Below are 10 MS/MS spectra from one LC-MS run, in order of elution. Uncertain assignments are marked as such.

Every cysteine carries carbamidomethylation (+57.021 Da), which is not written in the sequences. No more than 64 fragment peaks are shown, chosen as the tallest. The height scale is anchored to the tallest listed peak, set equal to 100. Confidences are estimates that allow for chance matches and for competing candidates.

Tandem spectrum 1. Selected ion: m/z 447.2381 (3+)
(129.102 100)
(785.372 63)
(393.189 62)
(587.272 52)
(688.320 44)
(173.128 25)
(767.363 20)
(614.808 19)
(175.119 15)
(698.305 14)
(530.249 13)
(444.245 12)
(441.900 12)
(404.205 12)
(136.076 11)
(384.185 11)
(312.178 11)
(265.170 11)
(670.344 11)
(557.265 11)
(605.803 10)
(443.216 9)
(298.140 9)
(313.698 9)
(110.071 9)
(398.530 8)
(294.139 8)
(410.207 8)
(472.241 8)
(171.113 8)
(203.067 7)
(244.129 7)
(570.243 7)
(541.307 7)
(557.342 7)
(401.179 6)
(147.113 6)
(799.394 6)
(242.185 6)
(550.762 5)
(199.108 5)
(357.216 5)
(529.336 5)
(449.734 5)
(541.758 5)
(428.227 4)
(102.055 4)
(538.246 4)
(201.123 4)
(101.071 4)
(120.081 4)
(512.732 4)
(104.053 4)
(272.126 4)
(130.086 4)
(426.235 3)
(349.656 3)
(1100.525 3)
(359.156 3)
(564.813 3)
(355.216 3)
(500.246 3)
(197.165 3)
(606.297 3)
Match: RDEVGIEIHSGK
Match probability: 0.90
Backbone bonds with an ion: 7 of 11
Interpreted peaks:
(129.102 100) y1-H2O
(785.372 63) unknown
(393.189 62) unknown
(587.272 52) unknown
(688.320 44) unknown
(173.128 25) unknown
(767.363 20) unknown
(614.808 19) unknown
(175.119 15) unknown
(698.305 14) unknown
(530.249 13) unknown
(444.245 12) unknown
(441.900 12) unknown
(404.205 12) unknown
(136.076 11) unknown
(384.185 11) unknown
(312.178 11) unknown
(265.170 11) unknown
(670.344 11) b6
(557.265 11) b5
(605.803 10) unknown
(443.216 9) unknown
(298.140 9) unknown
(313.698 9) unknown
(110.071 9) imm. H
(398.530 8) unknown
(294.139 8) unknown
(410.207 8) y4-H2O
(472.241 8) unknown
(171.113 8) unknown
(203.067 7) unknown
(244.129 7) unknown
(570.243 7) unknown
(541.307 7) y5
(557.342 7) unknown
(401.179 6) b3
(147.113 6) y1
(799.394 6) b7
(242.185 6) unknown
(550.762 5) unknown
(199.108 5) unknown
(357.216 5) unknown
(529.336 5) unknown
(449.734 5) unknown
(541.758 5) unknown
(428.227 4) y4
(102.055 4) imm. E
(538.246 4) unknown
(201.123 4) unknown
(101.071 4) unknown
(120.081 4) unknown
(512.732 4) unknown
(104.053 4) unknown
(272.126 4) unknown
(130.086 4) y1-NH3
(426.235 3) unknown
(349.656 3) unknown
(1100.525 3) unknown
(359.156 3) unknown
(564.813 3) unknown
(355.216 3) unknown
(500.246 3) b4
(197.165 3) unknown
(606.297 3) unknown
Likely interfering peptide: IKDSLPTGSMHR (3+), giving y1 175.119, b2 242.185, y2 312.178, y3 443.216, b4 444.245, y4 530.249, y5 587.272, y6 688.320, y7 785.372

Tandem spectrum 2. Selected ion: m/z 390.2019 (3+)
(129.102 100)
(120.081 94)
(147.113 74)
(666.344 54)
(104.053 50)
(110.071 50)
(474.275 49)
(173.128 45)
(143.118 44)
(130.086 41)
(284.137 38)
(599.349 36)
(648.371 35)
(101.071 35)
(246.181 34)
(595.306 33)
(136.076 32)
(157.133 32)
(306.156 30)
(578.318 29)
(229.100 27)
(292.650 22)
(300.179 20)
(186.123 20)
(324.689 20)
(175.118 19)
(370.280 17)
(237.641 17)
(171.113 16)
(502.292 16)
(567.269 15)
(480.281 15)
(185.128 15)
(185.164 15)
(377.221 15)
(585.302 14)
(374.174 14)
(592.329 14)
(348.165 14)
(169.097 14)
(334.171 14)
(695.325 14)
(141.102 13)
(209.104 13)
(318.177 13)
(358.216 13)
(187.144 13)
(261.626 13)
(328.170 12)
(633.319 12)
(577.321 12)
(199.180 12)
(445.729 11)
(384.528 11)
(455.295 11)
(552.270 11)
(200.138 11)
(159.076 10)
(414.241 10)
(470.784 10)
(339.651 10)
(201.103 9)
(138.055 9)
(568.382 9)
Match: QM(ox)YKQLWR
Match probability: 0.15
Also possible: PFEMGKTMVK isolated at M+1 - 0.10
Interpreted peaks, taking the likeliest candidate:
(129.102 100) unknown
(120.081 94) unknown
(147.113 74) unknown
(666.344 54) unknown
(104.053 50) imm. M
(110.071 50) unknown
(474.275 49) y3
(173.128 45) unknown
(143.118 44) unknown
(130.086 41) unknown
(284.137 38) b4^2
(599.349 36) unknown
(648.371 35) unknown
(101.071 35) a1
(246.181 34) unknown
(595.306 33) unknown
(136.076 32) imm. Y
(157.133 32) unknown
(306.156 30) unknown
(578.318 29) unknown
(229.100 27) unknown
(292.650 22) unknown
(300.179 20) unknown
(186.123 20) unknown
(324.689 20) unknown
(175.118 19) y1
(370.280 17) unknown
(237.641 17) y3^2
(171.113 16) unknown
(502.292 16) unknown
(567.269 15) b4
(480.281 15) unknown
(185.128 15) unknown
(185.164 15) unknown
(377.221 15) unknown
(585.302 14) unknown
(374.174 14) unknown
(592.329 14) unknown
(348.165 14) b5^2
(169.097 14) unknown
(334.171 14) unknown
(695.325 14) b5
(141.102 13) unknown
(209.104 13) unknown
(318.177 13) unknown
(358.216 13) unknown
(187.144 13) unknown
(261.626 13) unknown
(328.170 12) unknown
(633.319 12) unknown
(577.321 12) unknown
(199.180 12) unknown
(445.729 11) unknown
(384.528 11) prec-NH3^3
(455.295 11) unknown
(552.270 11) unknown
(200.138 11) unknown
(159.076 10) unknown
(414.241 10) unknown
(470.784 10) unknown
(339.651 10) b5-NH3^2
(201.103 9) unknown
(138.055 9) unknown
(568.382 9) unknown

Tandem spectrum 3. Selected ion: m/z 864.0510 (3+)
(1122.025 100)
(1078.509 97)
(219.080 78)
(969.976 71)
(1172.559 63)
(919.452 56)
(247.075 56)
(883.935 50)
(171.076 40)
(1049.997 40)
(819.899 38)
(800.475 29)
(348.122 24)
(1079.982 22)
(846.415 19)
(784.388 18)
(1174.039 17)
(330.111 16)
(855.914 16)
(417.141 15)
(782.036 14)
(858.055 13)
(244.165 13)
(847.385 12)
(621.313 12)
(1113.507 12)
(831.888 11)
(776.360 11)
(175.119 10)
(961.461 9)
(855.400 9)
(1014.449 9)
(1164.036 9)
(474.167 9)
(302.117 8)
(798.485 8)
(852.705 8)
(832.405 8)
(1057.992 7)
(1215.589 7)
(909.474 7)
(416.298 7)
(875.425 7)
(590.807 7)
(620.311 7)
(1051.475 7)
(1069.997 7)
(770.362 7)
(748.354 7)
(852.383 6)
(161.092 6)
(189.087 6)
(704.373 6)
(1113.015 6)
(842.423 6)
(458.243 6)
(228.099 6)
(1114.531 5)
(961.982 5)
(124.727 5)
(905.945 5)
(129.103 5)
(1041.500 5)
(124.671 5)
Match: DMTSGCTAQACNLRDNYSELRK
Match probability: 0.99
Backbone bonds with an ion: 13 of 21
Interpreted peaks:
(1122.025 100) y19^2
(1078.509 97) y18^2
(219.080 78) a2
(969.976 71) y16^2
(1172.559 63) y20^2
(919.452 56) y15^2
(247.075 56) b2
(883.935 50) y14^2
(171.076 40) int(TS-H2O)
(1049.997 40) y17^2
(819.899 38) y13^2
(800.475 29) unknown
(348.122 24) b3
(1079.982 22) unknown
(846.415 19) unknown
(784.388 18) y12^2
(1174.039 17) unknown
(330.111 16) b3-H2O
(855.914 16) unknown
(417.141 15) b4-H2O
(782.036 14) y20^3
(858.055 13) prec-H2O^3
(244.165 13) unknown
(847.385 12) unknown
(621.313 12) unknown
(1113.507 12) y19-NH3^2
(831.888 11) unknown
(776.360 11) unknown
(175.119 10) unknown
(961.461 9) y16-NH3^2
(855.400 9) unknown
(1014.449 9) unknown
(1164.036 9) y20-NH3^2
(474.167 9) b5-H2O
(302.117 8) unknown
(798.485 8) unknown
(852.705 8) unknown
(832.405 8) unknown
(1057.992 7) unknown
(1215.589 7) unknown
(909.474 7) y7
(416.298 7) y3
(875.425 7) y14-NH3^2
(590.807 7) y9^2
(620.311 7) unknown
(1051.475 7) unknown
(1069.997 7) y18-NH3^2
(770.362 7) unknown
(748.354 7) unknown
(852.383 6) unknown
(161.092 6) int(TS-CO)
(189.087 6) int(TS)
(704.373 6) y11^2
(1113.015 6) y19-H2O^2
(842.423 6) unknown
(458.243 6) unknown
(228.099 6) unknown
(1114.531 5) unknown
(961.982 5) unknown
(124.727 5) unknown
(905.945 5) unknown
(129.103 5) y1-H2O
(1041.500 5) unknown
(124.671 5) unknown

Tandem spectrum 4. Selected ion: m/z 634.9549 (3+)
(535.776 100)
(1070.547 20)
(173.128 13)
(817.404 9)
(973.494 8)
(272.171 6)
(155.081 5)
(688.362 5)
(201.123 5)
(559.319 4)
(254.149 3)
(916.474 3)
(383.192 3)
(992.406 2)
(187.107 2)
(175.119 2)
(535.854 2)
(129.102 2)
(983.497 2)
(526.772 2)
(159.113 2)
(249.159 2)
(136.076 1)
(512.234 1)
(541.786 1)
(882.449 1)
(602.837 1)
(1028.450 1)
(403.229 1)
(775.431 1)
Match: AGNTEMIESEYKYDPR
Match probability: 0.60
Interpreted peaks:
(535.776 100) unknown
(1070.547 20) unknown
(173.128 13) unknown
(817.404 9) unknown
(973.494 8) unknown
(272.171 6) y2
(155.081 5) unknown
(688.362 5) unknown
(201.123 5) unknown
(559.319 4) unknown
(254.149 3) unknown
(916.474 3) unknown
(383.192 3) unknown
(992.406 2) unknown
(187.107 2) unknown
(175.119 2) y1
(535.854 2) unknown
(129.102 2) unknown
(983.497 2) unknown
(526.772 2) unknown
(159.113 2) unknown
(249.159 2) unknown
(136.076 1) imm. Y
(512.234 1) unknown
(541.786 1) unknown
(882.449 1) unknown
(602.837 1) unknown
(1028.450 1) unknown
(403.229 1) unknown
(775.431 1) unknown
Likely interfering peptide: TVPGVEEGVVER (2+), giving b2 201.123, y3 403.229, y5 559.319, y6 688.362, y7 817.404, y8 916.474, y9 973.494, y10 1070.547

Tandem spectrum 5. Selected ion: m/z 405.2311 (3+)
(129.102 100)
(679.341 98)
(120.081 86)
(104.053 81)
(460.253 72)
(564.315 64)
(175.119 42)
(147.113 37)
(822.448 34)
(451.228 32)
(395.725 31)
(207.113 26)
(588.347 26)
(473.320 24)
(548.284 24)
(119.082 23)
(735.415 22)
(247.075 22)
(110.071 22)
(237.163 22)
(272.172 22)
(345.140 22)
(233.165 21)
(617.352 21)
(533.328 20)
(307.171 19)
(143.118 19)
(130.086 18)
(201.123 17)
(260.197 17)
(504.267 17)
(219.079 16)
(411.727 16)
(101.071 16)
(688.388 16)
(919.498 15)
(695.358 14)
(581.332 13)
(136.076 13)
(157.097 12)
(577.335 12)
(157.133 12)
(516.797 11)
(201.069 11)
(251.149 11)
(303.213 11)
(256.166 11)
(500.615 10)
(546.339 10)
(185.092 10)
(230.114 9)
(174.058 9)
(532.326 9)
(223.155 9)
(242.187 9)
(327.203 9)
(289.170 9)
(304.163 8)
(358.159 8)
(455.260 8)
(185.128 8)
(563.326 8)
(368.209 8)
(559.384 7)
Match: LAAAQAAIEDLK
Match probability: 0.90
Backbone bonds with an ion: 9 of 11
Interpreted peaks:
(129.102 100) y1-H2O
(679.341 98) unknown
(120.081 86) unknown
(104.053 81) unknown
(460.253 72) unknown
(564.315 64) unknown
(175.119 42) unknown
(147.113 37) y1
(822.448 34) unknown
(451.228 32) unknown
(395.725 31) unknown
(207.113 26) unknown
(588.347 26) unknown
(473.320 24) unknown
(548.284 24) unknown
(119.082 23) unknown
(735.415 22) unknown
(247.075 22) unknown
(110.071 22) unknown
(237.163 22) unknown
(272.172 22) unknown
(345.140 22) unknown
(233.165 21) unknown
(617.352 21) y5
(533.328 20) unknown
(307.171 19) unknown
(143.118 19) unknown
(130.086 18) y1-NH3
(201.123 17) unknown
(260.197 17) y2
(504.267 17) y4
(219.079 16) unknown
(411.727 16) unknown
(101.071 16) imm. Q
(688.388 16) y6
(919.498 15) unknown
(695.358 14) unknown
(581.332 13) unknown
(136.076 13) unknown
(157.097 12) unknown
(577.335 12) unknown
(157.133 12) a2
(516.797 11) unknown
(201.069 11) unknown
(251.149 11) unknown
(303.213 11) unknown
(256.166 11) b3
(500.615 10) unknown
(546.339 10) unknown
(185.092 10) unknown
(230.114 9) unknown
(174.058 9) unknown
(532.326 9) unknown
(223.155 9) unknown
(242.187 9) y2-H2O
(327.203 9) b4
(289.170 9) unknown
(304.163 8) unknown
(358.159 8) unknown
(455.260 8) b5
(185.128 8) b2
(563.326 8) unknown
(368.209 8) unknown
(559.384 7) unknown

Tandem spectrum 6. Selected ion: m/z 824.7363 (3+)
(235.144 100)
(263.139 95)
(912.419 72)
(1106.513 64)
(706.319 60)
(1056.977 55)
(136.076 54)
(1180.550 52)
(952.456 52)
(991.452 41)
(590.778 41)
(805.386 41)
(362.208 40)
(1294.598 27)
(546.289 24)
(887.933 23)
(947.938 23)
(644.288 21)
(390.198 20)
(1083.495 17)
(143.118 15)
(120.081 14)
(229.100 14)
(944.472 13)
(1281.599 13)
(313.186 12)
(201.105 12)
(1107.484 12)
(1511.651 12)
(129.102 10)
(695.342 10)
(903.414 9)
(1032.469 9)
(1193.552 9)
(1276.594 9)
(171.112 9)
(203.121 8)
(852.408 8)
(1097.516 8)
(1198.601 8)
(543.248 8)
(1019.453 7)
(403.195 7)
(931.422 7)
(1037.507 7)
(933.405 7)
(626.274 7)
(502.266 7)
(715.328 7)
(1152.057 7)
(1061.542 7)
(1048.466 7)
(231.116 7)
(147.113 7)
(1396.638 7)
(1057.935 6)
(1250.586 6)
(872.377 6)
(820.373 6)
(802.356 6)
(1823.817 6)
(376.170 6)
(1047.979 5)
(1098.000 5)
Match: AVNNGEIAYNDIHLSQMAQEVR
Match probability: 0.90
Backbone bonds with an ion: 7 of 21
Interpreted peaks:
(235.144 100) unknown
(263.139 95) unknown
(912.419 72) unknown
(1106.513 64) unknown
(706.319 60) unknown
(1056.977 55) unknown
(136.076 54) imm. Y
(1180.550 52) unknown
(952.456 52) unknown
(991.452 41) unknown
(590.778 41) unknown
(805.386 41) unknown
(362.208 40) unknown
(1294.598 27) unknown
(546.289 24) unknown
(887.933 23) y15^2
(947.938 23) unknown
(644.288 21) unknown
(390.198 20) unknown
(1083.495 17) unknown
(143.118 15) a2
(120.081 14) unknown
(229.100 14) unknown
(944.472 13) y16^2
(1281.599 13) unknown
(313.186 12) unknown
(201.105 12) unknown
(1107.484 12) unknown
(1511.651 12) unknown
(129.102 10) unknown
(695.342 10) unknown
(903.414 9) unknown
(1032.469 9) unknown
(1193.552 9) unknown
(1276.594 9) unknown
(171.112 9) b2
(203.121 8) unknown
(852.408 8) y14^2
(1097.516 8) unknown
(1198.601 8) y10
(543.248 8) unknown
(1019.453 7) unknown
(403.195 7) unknown
(931.422 7) y8-NH3
(1037.507 7) y18^2
(933.405 7) unknown
(626.274 7) unknown
(502.266 7) unknown
(715.328 7) unknown
(1152.057 7) unknown
(1061.542 7) y9
(1048.466 7) unknown
(231.116 7) unknown
(147.113 7) unknown
(1396.638 7) unknown
(1057.935 6) unknown
(1250.586 6) unknown
(872.377 6) unknown
(820.373 6) unknown
(802.356 6) unknown
(1823.817 6) unknown
(376.170 6) unknown
(1047.979 5) unknown
(1098.000 5) unknown
Likely interfering peptide: YVVMSAPSKDDTPMFVCGVNEK (3+), giving y1 147.113, b2 263.139, b3 362.208, y3 390.198, y5 546.289, y6 706.319, y7 805.386, y8 952.456, y9 1083.495, y10 1180.550, b11 1193.552, y11 1281.599, b12 1294.598, y13 1511.651

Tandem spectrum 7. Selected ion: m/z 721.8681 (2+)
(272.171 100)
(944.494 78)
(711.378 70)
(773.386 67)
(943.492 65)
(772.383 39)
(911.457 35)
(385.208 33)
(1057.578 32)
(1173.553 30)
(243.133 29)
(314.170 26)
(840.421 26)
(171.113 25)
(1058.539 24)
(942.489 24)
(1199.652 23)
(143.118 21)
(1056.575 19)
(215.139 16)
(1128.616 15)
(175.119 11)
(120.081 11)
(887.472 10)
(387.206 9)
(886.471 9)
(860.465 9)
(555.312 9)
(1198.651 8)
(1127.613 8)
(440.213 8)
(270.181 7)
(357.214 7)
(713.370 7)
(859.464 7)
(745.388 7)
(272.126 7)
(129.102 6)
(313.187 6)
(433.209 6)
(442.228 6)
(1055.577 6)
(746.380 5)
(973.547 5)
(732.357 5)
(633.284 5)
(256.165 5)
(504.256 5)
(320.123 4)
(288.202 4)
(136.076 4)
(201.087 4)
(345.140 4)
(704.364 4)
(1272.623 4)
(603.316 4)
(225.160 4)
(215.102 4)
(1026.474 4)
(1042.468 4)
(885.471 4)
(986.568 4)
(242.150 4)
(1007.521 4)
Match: GLVDFAEPQVDPR
Match probability: 0.99
Backbone bonds with an ion: 8 of 12
Interpreted peaks:
(272.171 100) y2
(944.494 78) unknown
(711.378 70) y6
(773.386 67) unknown
(943.492 65) unknown
(772.383 39) unknown
(911.457 35) y8
(385.208 33) b4
(1057.578 32) unknown
(1173.553 30) y10
(243.133 29) unknown
(314.170 26) unknown
(840.421 26) y7
(171.113 25) b2
(1058.539 24) unknown
(942.489 24) unknown
(1199.652 23) unknown
(143.118 21) a2
(1056.575 19) unknown
(215.139 16) unknown
(1128.616 15) unknown
(175.119 11) y1
(120.081 11) imm. F
(887.472 10) unknown
(387.206 9) unknown
(886.471 9) unknown
(860.465 9) unknown
(555.312 9) unknown
(1198.651 8) unknown
(1127.613 8) unknown
(440.213 8) int(PQVD)
(270.181 7) b3
(357.214 7) a4
(713.370 7) unknown
(859.464 7) unknown
(745.388 7) unknown
(272.126 7) unknown
(129.102 6) unknown
(313.187 6) unknown
(433.209 6) int(VDFA)
(442.228 6) unknown
(1055.577 6) unknown
(746.380 5) unknown
(973.547 5) unknown
(732.357 5) b7
(633.284 5) unknown
(256.165 5) unknown
(504.256 5) unknown
(320.123 4) unknown
(288.202 4) unknown
(136.076 4) unknown
(201.087 4) unknown
(345.140 4) unknown
(704.364 4) a7
(1272.623 4) y11
(603.316 4) b6
(225.160 4) unknown
(215.102 4) unknown
(1026.474 4) unknown
(1042.468 4) unknown
(885.471 4) unknown
(986.568 4) unknown
(242.150 4) unknown
(1007.521 4) unknown
Likely interfering peptide: LEAAIGIPEEELR (2+), giving b2 243.133, y2 288.202, b3 314.170, b6 555.312, y6 772.383, y7 885.471, y8 942.489, y9 1055.577

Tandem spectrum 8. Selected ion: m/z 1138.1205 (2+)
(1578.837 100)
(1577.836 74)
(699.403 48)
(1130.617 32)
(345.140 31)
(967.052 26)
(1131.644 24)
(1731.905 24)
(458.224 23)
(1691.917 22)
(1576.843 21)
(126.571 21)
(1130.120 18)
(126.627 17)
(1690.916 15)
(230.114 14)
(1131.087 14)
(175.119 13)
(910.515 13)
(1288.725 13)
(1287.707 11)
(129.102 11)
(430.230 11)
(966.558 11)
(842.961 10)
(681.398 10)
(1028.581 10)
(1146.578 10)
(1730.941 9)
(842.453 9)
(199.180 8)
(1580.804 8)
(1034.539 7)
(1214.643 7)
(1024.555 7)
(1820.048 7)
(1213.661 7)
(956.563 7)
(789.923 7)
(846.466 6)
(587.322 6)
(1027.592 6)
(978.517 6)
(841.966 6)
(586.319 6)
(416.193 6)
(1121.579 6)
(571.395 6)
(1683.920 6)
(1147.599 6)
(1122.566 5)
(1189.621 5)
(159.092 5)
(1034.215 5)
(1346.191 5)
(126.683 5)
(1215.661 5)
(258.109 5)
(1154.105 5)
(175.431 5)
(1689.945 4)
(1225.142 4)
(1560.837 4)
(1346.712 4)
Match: TQDIKLPSFDGLKSENIITR
Match probability: 0.90
Backbone bonds with an ion: 6 of 19
Interpreted peaks:
(1578.837 100) unknown
(1577.836 74) unknown
(699.403 48) b6
(1130.617 32) unknown
(345.140 31) b3
(967.052 26) unknown
(1131.644 24) unknown
(1731.905 24) unknown
(458.224 23) b4
(1691.917 22) unknown
(1576.843 21) y14
(126.571 21) unknown
(1130.120 18) unknown
(126.627 17) unknown
(1690.916 15) unknown
(230.114 14) b2
(1131.087 14) unknown
(175.119 13) y1
(910.515 13) unknown
(1288.725 13) unknown
(1287.707 11) unknown
(129.102 11) unknown
(430.230 11) a4
(966.558 11) unknown
(842.961 10) unknown
(681.398 10) b6-H2O
(1028.581 10) unknown
(1146.578 10) unknown
(1730.941 9) unknown
(842.453 9) unknown
(199.180 8) unknown
(1580.804 8) unknown
(1034.539 7) unknown
(1214.643 7) unknown
(1024.555 7) unknown
(1820.048 7) unknown
(1213.661 7) unknown
(956.563 7) unknown
(789.923 7) unknown
(846.466 6) unknown
(587.322 6) unknown
(1027.592 6) unknown
(978.517 6) unknown
(841.966 6) unknown
(586.319 6) b5
(416.193 6) unknown
(1121.579 6) unknown
(571.395 6) unknown
(1683.920 6) unknown
(1147.599 6) unknown
(1122.566 5) unknown
(1189.621 5) unknown
(159.092 5) unknown
(1034.215 5) unknown
(1346.191 5) unknown
(126.683 5) unknown
(1215.661 5) unknown
(258.109 5) unknown
(1154.105 5) unknown
(175.431 5) unknown
(1689.945 4) unknown
(1225.142 4) unknown
(1560.837 4) unknown
(1346.712 4) unknown

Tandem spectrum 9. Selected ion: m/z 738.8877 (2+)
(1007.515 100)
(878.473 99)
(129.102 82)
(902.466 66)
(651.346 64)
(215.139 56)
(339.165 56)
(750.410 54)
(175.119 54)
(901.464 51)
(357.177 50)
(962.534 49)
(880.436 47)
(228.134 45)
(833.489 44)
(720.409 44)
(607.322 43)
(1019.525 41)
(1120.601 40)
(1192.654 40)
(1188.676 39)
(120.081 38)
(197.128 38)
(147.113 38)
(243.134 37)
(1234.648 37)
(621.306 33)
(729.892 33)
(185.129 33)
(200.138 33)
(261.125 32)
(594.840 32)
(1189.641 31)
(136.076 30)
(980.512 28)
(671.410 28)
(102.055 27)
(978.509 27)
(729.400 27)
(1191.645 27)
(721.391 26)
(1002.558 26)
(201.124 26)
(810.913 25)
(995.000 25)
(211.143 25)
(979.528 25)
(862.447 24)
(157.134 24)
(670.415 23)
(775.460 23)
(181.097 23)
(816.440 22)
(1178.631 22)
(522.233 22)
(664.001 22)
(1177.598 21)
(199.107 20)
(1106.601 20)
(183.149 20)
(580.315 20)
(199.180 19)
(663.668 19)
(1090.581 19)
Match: ELNLEQVAEIYR
Match probability: 0.99
Backbone bonds with an ion: 8 of 11
Interpreted peaks:
(1007.515 100) y8
(878.473 99) y7
(129.102 82) unknown
(902.466 66) unknown
(651.346 64) y5
(215.139 56) a2
(339.165 56) b3-H2O
(750.410 54) y6
(175.119 54) y1
(901.464 51) unknown
(357.177 50) b3
(962.534 49) unknown
(880.436 47) b8-NH3
(228.134 45) unknown
(833.489 44) unknown
(720.409 44) unknown
(607.322 43) unknown
(1019.525 41) unknown
(1120.601 40) y9
(1192.654 40) unknown
(1188.676 39) unknown
(120.081 38) unknown
(197.128 38) unknown
(147.113 38) unknown
(243.134 37) b2
(1234.648 37) y10
(621.306 33) unknown
(729.892 33) unknown
(185.129 33) unknown
(200.138 33) unknown
(261.125 32) unknown
(594.840 32) unknown
(1189.641 31) unknown
(136.076 30) imm. Y
(980.512 28) unknown
(671.410 28) unknown
(102.055 27) a1
(978.509 27) unknown
(729.400 27) unknown
(1191.645 27) unknown
(721.391 26) unknown
(1002.558 26) unknown
(201.124 26) unknown
(810.913 25) unknown
(995.000 25) unknown
(211.143 25) unknown
(979.528 25) unknown
(862.447 24) unknown
(157.134 24) unknown
(670.415 23) unknown
(775.460 23) unknown
(181.097 23) unknown
(816.440 22) unknown
(1178.631 22) unknown
(522.233 22) unknown
(664.001 22) unknown
(1177.598 21) unknown
(199.107 20) unknown
(1106.601 20) unknown
(183.149 20) unknown
(580.315 20) y4
(199.180 19) unknown
(663.668 19) unknown
(1090.581 19) unknown
Likely interfering peptide: EAANQELLDFVAR (2+), giving y5 607.322, y6 720.409, y7 833.489, y8 962.534

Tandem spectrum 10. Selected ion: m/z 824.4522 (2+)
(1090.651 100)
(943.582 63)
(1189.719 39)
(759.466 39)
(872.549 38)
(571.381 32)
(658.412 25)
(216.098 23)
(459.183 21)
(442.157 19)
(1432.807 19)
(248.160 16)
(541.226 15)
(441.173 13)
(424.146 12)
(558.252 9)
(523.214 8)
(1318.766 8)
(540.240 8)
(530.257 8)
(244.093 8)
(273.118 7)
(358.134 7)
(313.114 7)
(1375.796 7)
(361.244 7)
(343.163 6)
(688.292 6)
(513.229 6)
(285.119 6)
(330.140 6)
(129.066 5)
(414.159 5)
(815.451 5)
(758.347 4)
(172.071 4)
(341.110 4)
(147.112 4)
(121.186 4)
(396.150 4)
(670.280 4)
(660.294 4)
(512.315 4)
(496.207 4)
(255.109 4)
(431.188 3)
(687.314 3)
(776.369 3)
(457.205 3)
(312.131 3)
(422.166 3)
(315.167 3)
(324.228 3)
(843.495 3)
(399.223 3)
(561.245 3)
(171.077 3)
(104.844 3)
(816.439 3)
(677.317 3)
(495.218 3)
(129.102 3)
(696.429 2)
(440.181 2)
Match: TNGGEVFALTSPLITK
Match probability: 0.99
Backbone bonds with an ion: 13 of 15; Protein: Tyrosine--tRNA ligase (tyrS, A0A414KYQ1); Species: Bacteroides intestinalis
Interpreted peaks:
(1090.651 100) y10
(943.582 63) y9
(1189.719 39) y11
(759.466 39) y7
(872.549 38) y8
(571.381 32) y5
(658.412 25) y6
(216.098 23) b2
(459.183 21) b5
(442.157 19) b5-NH3
(1432.807 19) y14
(248.160 16) y2
(541.226 15) b6-NH3
(441.173 13) b5-H2O
(424.146 12) unknown
(558.252 9) b6
(523.214 8) unknown
(1318.766 8) y12
(540.240 8) b6-H2O
(530.257 8) a6
(244.093 8) int(GGE)
(273.118 7) b3
(358.134 7) int(NGGE)
(313.114 7) b4-NH3
(1375.796 7) y13
(361.244 7) y3
(343.163 6) int(GGEV)
(688.292 6) b7-NH3
(513.229 6) unknown
(285.119 6) unknown
(330.140 6) b4
(129.066 5) unknown
(414.159 5) unknown
(815.451 5) prec-H2O^2
(758.347 4) b8-H2O
(172.071 4) int(NG)
(341.110 4) unknown
(147.112 4) y1
(121.186 4) unknown
(396.150 4) unknown
(670.280 4) unknown
(660.294 4) unknown
(512.315 4) unknown
(496.207 4) unknown
(255.109 4) b3-H2O
(431.188 3) a5
(687.314 3) b7-H2O
(776.369 3) b8
(457.205 3) unknown
(312.131 3) b4-H2O
(422.166 3) unknown
(315.167 3) unknown
(324.228 3) int(PLI)
(843.495 3) unknown
(399.223 3) int(LTSP)
(561.245 3) unknown
(171.077 3) unknown
(104.844 3) unknown
(816.439 3) unknown
(677.317 3) unknown
(495.218 3) unknown
(129.102 3) y1-H2O
(696.429 2) unknown
(440.181 2) unknown

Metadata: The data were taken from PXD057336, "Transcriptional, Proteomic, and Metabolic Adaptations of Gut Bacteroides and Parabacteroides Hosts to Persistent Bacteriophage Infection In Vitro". The study asks how gut Bacteroides and Parabacteroides hosts adapt to persistent phage infection (crAss-like and other phages), allowing phage and host to coexist. Four phage-host pairs were serially co-cultured with phage, or without phage as controls, for 5 days in FAB medium, with 4 biological replicates each. Cell pellets and culture supernatants were collected at mid-log phase on day 5 for proteomics. Cleavage enzyme: trypsin. For these measurements the instrument was Orbitrap Exploris 480 and fragmentation was done by HCD.